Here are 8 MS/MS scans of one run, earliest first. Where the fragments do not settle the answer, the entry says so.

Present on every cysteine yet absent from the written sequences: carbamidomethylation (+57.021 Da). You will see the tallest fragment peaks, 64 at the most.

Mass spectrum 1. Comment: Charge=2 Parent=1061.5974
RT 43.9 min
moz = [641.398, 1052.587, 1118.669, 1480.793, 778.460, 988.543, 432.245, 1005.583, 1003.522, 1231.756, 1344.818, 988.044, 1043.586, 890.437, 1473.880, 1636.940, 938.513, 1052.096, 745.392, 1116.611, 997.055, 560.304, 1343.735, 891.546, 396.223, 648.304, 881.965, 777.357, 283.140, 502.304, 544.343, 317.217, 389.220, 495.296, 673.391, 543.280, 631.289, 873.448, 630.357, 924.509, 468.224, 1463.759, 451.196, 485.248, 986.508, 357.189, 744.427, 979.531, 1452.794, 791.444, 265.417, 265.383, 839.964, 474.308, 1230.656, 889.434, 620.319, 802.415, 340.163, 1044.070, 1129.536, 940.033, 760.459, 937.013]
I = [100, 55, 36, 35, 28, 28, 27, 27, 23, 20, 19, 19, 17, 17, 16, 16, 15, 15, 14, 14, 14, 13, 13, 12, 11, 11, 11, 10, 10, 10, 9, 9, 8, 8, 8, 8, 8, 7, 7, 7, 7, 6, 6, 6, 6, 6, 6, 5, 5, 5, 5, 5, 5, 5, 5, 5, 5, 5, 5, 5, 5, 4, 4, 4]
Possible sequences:
1) KNNQYELILNIHPGQIVK isolated at M+1	firm
Elemental formula: C96H157N27O27
Matched intensity: 78%
Interpreted peaks: 544.34 y5 | 641.40 y6 | 778.46 y7 | 891.55 y8 | 1005.58 y9 | 1118.67 y10 | 1231.76 y11 | 1344.82 y12 | 1473.88 y13 | 1636.94 y14 | 940.03 y16++ | 997.06 y17++ | 357.19 b3 | 485.25 b4 | 648.30 b5 | 777.36 b6 | 890.44 b7 | 1003.52 b8 | 1116.61 b9 | 1230.66 b10 | 1343.74 b11 | 1480.79 b12 | 881.97 b15++ | 938.51 b16++ | 988.04 b17++ | 988.54 y9-NH3 | 340.16 b3-NH3 | 468.22 b4-NH3 | 631.29 b5-NH3 | 986.51 b8-NH3 | 1463.76 b12-NH3 | 873.45 b15-NH3++ | 979.53 b17-NH3++ | 620.32 a5 | 1452.79 a12 | 1052.10 p-H2O++ | 1052.59 p-NH3++ | 283.14 internal-PGQ | 396.22 internal-PGQI | 495.30 internal-PGQIV

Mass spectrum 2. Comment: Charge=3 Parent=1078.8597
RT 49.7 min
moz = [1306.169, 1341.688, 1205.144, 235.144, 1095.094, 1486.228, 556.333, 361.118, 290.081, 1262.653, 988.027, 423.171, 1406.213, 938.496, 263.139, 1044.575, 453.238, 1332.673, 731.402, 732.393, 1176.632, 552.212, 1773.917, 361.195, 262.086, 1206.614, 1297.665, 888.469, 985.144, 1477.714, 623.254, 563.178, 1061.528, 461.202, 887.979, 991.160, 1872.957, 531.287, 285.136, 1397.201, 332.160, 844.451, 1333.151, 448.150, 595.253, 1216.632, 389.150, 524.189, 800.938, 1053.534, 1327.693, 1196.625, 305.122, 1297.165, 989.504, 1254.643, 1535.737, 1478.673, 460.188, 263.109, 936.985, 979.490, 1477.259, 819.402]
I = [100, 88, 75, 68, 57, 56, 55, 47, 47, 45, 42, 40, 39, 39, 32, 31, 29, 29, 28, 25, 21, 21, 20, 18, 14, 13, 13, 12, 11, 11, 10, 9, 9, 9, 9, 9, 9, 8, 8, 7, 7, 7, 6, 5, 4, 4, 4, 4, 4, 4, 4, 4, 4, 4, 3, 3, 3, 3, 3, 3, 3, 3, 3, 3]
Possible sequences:
1) YVCEASDGYTIVTSSVNLNVGVPHDQRPR isolated at M+1	firm
Elemental formula: C138H217N41O47S
Matched intensity: 82%
Interpreted peaks: 556.33 y4 | 453.24 y7++ | 531.29 y9++ | 800.94 y14++ | 844.45 y15++ | 887.98 y16++ | 938.50 y17++ | 988.03 y18++ | 1044.58 y19++ | 1095.09 y20++ | 1176.63 y21++ | 1205.14 y22++ | 1262.65 y23++ | 1306.17 y24++ | 1341.69 y25++ | 1406.21 y26++ | 1486.23 y27++ | 1535.74 y28++ | 263.14 b2 | 423.17 b3 | 552.21 b4 | 623.25 b5 | 1196.63 y22-NH3++ | 1297.17 y24-H2O++ | 1297.67 y24-NH3++ | 1332.67 y25-H2O++ | 1333.15 y25-NH3++ | 1397.20 y26-H2O++ | 1477.71 y27-NH3++ | 235.14 a2 | 595.25 a5 | 262.09 internal-CE-CO | 290.08 internal-CE | 361.12 internal-CEA | 389.15 internal-VCE | 448.15 internal-CEAS | 460.19 internal-VCEA

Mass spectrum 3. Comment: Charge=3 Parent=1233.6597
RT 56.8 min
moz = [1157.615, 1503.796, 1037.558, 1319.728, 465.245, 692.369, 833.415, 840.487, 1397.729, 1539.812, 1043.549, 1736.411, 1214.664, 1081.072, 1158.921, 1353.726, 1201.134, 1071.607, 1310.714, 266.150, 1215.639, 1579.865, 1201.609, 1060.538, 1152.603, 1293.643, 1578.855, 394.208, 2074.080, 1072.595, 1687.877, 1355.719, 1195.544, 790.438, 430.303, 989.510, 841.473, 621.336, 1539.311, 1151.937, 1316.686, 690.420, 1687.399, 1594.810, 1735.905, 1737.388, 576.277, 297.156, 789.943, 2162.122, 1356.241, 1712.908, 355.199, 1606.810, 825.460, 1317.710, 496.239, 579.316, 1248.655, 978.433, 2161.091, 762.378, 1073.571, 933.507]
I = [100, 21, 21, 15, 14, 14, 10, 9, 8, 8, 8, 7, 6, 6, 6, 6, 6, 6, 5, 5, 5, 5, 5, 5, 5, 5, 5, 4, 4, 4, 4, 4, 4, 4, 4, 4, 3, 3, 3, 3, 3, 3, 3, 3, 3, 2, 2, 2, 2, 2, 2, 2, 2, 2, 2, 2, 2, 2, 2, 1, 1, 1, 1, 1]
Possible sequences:
1) VQPPAQAPEAAPLPAVSPPTEAPKPVESTPPSEGLIK isolated at M+1	good
Elemental formula: C167H269N41O53
Matched intensity: 72%
Interpreted peaks: 430.30 y4 | 840.49 y8 | 579.32 y11++ | 1353.73 y13 | 1578.86 y15 | 789.94 y15++ | 825.46 y16++ | 2074.08 y20 | 1037.56 y20++ | 1081.07 y21++ | 1214.66 y24++ | 1319.73 y26++ | 1503.80 y30++ | 1539.31 y31++ | 1687.40 y34++ | 1735.91 y35++ | 621.34 b6 | 692.37 b7 | 989.51 b10 | 1060.54 b11 | 1157.62 b12 | 1310.71 y26-H2O++ | 1594.81 y32-NH3++ | 266.15 internal-PPA | 297.16 internal-PAQ | 355.20 internal-PAVS | 394.21 internal-QPPA | 465.25 internal-PPAQA | 496.24 internal-PPTEA | 790.44 y15++ M+1 | 1539.81 y31++ M+1 | 1579.87 y15 M+1 | 1736.41 y35++ M+1

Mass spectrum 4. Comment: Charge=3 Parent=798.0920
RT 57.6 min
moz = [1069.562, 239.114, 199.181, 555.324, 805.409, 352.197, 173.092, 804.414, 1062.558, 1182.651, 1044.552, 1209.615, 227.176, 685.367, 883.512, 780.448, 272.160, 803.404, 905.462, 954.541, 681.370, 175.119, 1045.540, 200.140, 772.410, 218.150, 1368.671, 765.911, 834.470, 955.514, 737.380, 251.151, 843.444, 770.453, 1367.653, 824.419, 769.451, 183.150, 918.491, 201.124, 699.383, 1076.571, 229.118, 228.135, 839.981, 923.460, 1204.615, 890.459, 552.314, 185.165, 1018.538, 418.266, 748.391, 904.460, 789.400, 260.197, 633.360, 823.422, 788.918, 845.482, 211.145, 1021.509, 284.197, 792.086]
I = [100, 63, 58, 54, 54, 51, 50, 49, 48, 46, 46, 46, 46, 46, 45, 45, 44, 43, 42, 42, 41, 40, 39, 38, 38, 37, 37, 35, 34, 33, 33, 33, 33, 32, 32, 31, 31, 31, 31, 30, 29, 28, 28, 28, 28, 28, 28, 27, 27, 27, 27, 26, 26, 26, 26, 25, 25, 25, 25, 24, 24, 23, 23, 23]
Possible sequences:
1) KVEYIN(+0.98)GLGSFLDANTIHTVAK isolated at M+1	good
Elemental formula: C108H171N27O34
Matched intensity: 41%
Interpreted peaks: 218.15 y2 | 418.27 y4 | 555.32 y5 | 769.45 y7 | 883.51 y8 | 954.54 y9 | 1069.56 y10 | 1182.65 y11 | 737.38 y14++ | 633.36 b5 | 748.39 b6 | 805.41 b7 | 918.49 b8 | 1062.56 b10 | 1209.62 b11 | 200.14 y2-H2O | 201.12 y2-NH3 | 211.15 b2-NH3 | 803.40 b15-NH3++ | 792.09 p-NH3+++ | 228.14 internal-GLG | 272.16 internal-TVA | 352.20 internal-TIH | 770.45 y7 M+1

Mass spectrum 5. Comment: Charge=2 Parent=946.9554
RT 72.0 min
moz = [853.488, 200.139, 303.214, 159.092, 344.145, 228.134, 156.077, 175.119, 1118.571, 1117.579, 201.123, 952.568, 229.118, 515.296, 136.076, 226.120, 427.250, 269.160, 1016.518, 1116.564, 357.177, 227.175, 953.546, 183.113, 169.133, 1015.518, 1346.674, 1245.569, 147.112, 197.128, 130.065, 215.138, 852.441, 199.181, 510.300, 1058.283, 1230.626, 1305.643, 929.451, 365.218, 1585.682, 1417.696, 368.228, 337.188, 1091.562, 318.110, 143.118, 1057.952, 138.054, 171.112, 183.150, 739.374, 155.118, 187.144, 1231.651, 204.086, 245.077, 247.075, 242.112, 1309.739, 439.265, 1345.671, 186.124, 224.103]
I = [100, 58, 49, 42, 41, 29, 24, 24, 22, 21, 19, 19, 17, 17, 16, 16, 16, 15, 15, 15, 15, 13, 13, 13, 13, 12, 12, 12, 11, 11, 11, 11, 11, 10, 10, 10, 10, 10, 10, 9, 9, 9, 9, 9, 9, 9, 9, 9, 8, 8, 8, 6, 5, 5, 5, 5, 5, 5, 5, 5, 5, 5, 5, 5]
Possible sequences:
1) ILYEQCMDLQLFYR isolated at M+1	speculative
Interpreted peaks: 175.12 y1 | 1245.57 y9 | 227.18 b2 | 199.18 a2 | 136.08 immonium Y

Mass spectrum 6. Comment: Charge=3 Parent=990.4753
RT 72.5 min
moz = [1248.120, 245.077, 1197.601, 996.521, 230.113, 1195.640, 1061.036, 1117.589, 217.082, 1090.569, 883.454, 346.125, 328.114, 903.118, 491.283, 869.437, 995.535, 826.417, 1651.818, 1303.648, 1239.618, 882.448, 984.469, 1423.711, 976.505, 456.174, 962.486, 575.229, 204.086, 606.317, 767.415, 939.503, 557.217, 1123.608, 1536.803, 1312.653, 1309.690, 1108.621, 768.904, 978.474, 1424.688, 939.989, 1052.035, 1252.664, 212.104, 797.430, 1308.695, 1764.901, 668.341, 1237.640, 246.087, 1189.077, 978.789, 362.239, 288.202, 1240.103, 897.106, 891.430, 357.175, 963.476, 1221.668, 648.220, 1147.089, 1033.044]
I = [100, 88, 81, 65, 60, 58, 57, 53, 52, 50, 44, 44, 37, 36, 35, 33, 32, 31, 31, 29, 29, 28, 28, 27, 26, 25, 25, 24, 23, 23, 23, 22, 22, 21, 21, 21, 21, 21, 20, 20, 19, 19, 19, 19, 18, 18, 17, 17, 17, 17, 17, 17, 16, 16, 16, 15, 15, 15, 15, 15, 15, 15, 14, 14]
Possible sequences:
1) DETQTCLENLIDIDAFKNELDESKK isolated at M+1	firm
Elemental formula: C125H202N32O49S
Matched intensity: 66%
Interpreted peaks: 362.24 y3 | 491.28 y4 | 606.32 y5 | 962.49 y8 | 1090.57 y9 | 1237.64 y10 | 1308.70 y11 | 1423.71 y12 | 1536.80 y13 | 768.90 y13++ | 1651.82 y14 | 826.42 y14++ | 1764.90 y15 | 939.50 y16++ | 996.52 y17++ | 1061.04 y18++ | 1117.59 y19++ | 1197.60 y20++ | 1248.12 y21++ | 245.08 b2 | 346.13 b3 | 575.23 b5 | 1052.04 y18-H2O++ | 1189.08 y20-NH3++ | 1239.62 y21-NH3++ | 1303.65 y22-NH3++ | 328.11 b3-H2O | 456.17 b4-H2O | 557.22 b5-H2O | 217.08 a2 | 984.47 p-NH3+++ | 212.10 internal-TQ-H2O | 230.11 internal-TQ | 357.18 internal-LEN | 1309.69 y11 M+1

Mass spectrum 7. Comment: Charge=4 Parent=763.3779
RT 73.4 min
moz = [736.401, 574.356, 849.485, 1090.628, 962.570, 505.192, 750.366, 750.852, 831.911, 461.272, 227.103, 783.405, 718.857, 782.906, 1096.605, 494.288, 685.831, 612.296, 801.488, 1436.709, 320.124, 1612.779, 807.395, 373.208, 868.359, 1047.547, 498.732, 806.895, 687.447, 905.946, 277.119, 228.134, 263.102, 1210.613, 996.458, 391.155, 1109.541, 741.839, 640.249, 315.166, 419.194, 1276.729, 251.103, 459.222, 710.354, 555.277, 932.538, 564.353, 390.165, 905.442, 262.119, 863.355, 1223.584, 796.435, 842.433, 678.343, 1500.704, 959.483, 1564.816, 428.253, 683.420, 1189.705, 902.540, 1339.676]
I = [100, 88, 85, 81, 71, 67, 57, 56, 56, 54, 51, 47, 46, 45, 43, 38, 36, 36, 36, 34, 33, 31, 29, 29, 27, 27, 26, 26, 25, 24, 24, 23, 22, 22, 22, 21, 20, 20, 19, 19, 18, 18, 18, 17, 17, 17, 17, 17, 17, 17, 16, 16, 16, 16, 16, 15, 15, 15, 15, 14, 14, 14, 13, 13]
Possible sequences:
1) KHMEQNLDLNFEIPEYDMNILSNLK isolated at M+2	firm
Elemental formula: C134H210N34O43S2
Matched intensity: 36%
Interpreted peaks: 461.27 y4 | 574.36 y5 | 687.45 y6 | 801.49 y7 | 1047.55 y9 | 1210.61 y10 | 1436.71 y12 | 718.86 y12++ | 996.46 b8 | 498.73 b8++ | 1109.54 b9 | 555.28 b9++ | 1223.58 b10 | 612.30 b10++ | 685.83 b11++ | 1612.78 b13 | 806.90 b13++ | 741.84 b12-NH3++ | 315.17 internal-LSN | 390.17 internal-PEY | 428.25 internal-NILS | 505.19 internal-PEYD | 807.40 b13++ M+1

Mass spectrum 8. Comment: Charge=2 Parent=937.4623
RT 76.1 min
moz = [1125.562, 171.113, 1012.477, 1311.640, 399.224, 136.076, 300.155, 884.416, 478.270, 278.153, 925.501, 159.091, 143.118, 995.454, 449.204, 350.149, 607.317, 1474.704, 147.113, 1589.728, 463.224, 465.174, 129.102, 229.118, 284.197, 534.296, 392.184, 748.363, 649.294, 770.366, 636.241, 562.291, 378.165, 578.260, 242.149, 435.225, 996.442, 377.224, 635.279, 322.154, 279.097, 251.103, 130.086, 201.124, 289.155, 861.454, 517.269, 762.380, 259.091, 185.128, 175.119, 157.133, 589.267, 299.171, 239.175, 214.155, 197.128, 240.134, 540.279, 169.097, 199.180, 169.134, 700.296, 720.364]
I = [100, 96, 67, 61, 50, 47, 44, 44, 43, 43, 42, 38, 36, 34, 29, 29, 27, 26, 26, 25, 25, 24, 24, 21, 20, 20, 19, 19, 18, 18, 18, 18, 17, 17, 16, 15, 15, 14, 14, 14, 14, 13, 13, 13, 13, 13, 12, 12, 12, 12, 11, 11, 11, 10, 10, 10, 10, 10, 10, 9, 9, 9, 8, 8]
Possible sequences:
1) VALDYWLQNYETVMK isolated at M+1	firm
Elemental formula: C87H129N19O25S
Matched intensity: 77%
Interpreted peaks: 147.11 y1 | 278.15 y2 | 377.22 y3 | 478.27 y4 | 607.32 y5 | 770.37 y6 | 884.42 y7 | 1012.48 y8 | 1125.56 y9 | 1311.64 y10 | 1474.70 y11 | 1589.73 y12 | 171.11 b2 | 284.20 b3 | 399.22 b4 | 562.29 b5 | 748.36 b6 | 861.45 b7 | 129.10 y1-H2O | 130.09 y1-NH3 | 995.45 y8-NH3 | 143.12 a2 | 534.30 a5 | 157.13 internal-AL-CO | 185.13 internal-AL | 201.12 internal-TV | 214.16 internal-LQ-CO | 229.12 internal-LD | 242.15 internal-LQ | 251.10 internal-DY-CO | 279.10 internal-DY | 300.16 internal-ALD | 322.15 internal-YW-CO | 350.15 internal-YW | 392.18 internal-LDY | 465.17 internal-DYW | 578.26 internal-LDYW | 136.08 immonium Y | 159.09 immonium W

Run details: Species of origin: Psylliodes chrysocephalus. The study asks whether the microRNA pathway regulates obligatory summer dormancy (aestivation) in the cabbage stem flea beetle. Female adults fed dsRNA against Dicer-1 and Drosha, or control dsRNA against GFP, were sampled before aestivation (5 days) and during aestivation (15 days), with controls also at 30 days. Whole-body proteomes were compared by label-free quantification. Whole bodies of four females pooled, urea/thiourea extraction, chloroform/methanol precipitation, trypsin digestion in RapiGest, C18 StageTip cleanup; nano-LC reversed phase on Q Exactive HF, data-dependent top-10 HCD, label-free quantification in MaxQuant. Recorded for this sample: material: whole body, adult females (pool of 4). Protease: trypsin. MS/MS fragmentation: HCD.